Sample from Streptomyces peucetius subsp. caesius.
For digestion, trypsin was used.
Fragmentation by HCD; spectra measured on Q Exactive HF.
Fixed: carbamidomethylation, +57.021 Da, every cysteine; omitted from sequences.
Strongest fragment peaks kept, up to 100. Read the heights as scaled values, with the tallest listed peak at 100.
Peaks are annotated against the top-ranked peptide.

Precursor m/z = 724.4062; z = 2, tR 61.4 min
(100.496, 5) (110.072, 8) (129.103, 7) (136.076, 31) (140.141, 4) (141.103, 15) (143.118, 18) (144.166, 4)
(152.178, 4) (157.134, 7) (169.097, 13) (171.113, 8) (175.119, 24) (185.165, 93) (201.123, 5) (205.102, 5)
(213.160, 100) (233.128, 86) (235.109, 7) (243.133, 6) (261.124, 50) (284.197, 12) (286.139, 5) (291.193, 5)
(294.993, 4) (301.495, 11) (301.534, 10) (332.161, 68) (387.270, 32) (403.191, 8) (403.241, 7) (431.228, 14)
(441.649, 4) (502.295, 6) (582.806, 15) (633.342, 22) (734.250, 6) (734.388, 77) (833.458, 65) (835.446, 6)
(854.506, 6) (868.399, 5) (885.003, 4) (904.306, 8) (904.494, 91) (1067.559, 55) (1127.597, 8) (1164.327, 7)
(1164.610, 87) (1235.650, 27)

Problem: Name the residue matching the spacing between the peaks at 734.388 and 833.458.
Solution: The match is valine (V): gap 99.070, residue mass 99.068.

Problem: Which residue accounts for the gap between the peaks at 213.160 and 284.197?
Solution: The interval measures 71.037 and matches alanine (A), residue mass 71.037.

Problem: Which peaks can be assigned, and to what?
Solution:
175.12: y1 +R
387.27: y3 +VL
502.30: y4 +D
633.34: y5 +M
734.39: y6 +T
833.46: y7 +V
904.49: y8 +A
1067.56: y9 +Y
1164.61: y10 +P
582.81: y10²⁺
1235.65: y11 +A
213.16: b2 +VL
284.20: b3 +A
185.17: a2
141.10: int(AP-CO)
143.12: int(AV-CO)
169.10: int(AP)
171.11: int(AV)
201.12: int(VT)
233.13: int(PY-CO)
235.11: int(YA)
261.12: int(PY)
332.16: int(APY)
431.23: int(PYAV)
136.08: imm(Y)

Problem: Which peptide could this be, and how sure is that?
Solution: VLAPYAVTMDVLR - high

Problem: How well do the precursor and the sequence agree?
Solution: Calc. m/z 724.4025, error +5.1 ppm.